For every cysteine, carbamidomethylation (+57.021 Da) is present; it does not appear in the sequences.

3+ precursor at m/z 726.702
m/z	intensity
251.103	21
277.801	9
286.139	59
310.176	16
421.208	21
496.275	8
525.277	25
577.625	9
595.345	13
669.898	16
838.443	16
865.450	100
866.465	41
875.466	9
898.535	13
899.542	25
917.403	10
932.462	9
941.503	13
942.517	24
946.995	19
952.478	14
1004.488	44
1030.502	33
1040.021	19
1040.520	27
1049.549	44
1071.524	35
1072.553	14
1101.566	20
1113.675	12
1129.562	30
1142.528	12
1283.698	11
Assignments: none
Putative peptide: no peptide assigned
Measured neutral mass: 2177.084 Da

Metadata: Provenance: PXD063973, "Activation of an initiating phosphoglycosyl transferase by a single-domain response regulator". The sample analysed here came from Myxococcus xanthus DK 1622. Experimental condition: strain: DK1622 background; material: cells. Proteins were cut into peptides with trypsin. Note that the data were acquired on Orbitrap Exploris 480 with HCD fragmentation.